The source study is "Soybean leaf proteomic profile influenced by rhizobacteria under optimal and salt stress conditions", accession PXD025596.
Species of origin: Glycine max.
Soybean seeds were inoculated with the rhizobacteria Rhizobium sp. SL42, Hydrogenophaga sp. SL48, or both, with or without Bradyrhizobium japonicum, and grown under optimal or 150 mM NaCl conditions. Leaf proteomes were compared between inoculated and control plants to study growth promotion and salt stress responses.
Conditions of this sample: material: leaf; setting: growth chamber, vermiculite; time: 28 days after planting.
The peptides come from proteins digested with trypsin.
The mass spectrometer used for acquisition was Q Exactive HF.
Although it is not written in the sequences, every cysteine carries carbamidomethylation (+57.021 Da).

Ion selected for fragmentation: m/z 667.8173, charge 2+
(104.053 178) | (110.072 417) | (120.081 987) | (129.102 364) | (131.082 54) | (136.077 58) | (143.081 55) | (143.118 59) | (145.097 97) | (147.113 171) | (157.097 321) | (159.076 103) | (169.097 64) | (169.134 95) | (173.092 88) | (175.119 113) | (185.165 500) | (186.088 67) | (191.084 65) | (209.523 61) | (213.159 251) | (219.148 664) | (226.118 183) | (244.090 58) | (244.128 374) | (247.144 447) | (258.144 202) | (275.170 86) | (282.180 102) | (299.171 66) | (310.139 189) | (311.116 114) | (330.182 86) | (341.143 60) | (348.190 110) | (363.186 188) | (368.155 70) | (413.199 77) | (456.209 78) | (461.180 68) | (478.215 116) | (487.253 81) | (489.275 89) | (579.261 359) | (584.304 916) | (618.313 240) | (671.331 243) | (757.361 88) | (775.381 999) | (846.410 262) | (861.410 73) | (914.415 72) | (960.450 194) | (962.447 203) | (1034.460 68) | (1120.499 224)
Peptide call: VGSMNAPVTDSEK
How sure: 99%
Calculated monoisotopic mass: 1333.6184 Da
Cleavages seen: 9 of 12
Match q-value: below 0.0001
Neutral mass: 1333.620 Da
Residues the ladder does not order: V1-G2, P7-V8, S11-E12
Identified fragments: 104.05 immonium M, 129.10 a2, 147.11 y1, 157.10 b2, 226.12 b3-H2O, 244.13 b3, 258.14 y2-H2O, 363.19 y3, 413.20 internal PVTD, 461.18 y4-NH3, 478.22 y4, 579.26 y5, 757.36 y7-H2O, 775.38 y7, 846.41 y8, 960.45 y9
Likely co-fragmented peptide: VFTANESPPDQK, 2+, precursor 666.83. Ions: 247.14 b2, 275.17 y2, 348.19 b3, 487.25 y4, 584.30 y5, 671.33 y6, 914.42 y8